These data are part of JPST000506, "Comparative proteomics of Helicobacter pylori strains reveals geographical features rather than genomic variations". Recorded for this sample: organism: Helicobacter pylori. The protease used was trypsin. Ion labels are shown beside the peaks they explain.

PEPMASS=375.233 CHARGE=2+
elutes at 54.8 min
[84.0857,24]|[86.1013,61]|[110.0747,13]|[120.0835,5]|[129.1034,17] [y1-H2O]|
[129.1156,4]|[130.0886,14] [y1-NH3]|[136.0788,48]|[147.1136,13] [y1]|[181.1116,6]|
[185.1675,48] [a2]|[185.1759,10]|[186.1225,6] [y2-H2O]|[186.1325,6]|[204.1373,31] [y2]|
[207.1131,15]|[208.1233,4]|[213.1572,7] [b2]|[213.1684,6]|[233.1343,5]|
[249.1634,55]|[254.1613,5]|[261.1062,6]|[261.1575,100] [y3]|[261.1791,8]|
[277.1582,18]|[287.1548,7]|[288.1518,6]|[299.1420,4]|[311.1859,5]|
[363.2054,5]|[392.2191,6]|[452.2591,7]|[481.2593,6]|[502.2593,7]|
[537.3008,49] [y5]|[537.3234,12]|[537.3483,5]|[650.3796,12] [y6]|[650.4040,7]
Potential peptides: {"VLYIGGK": "98%"}
Theoretical neutral mass: 748.4483 Da; Explained intensity: 44%; Backbone bonds with an ion: 5 of 6; Measured neutral mass: 748.451 Da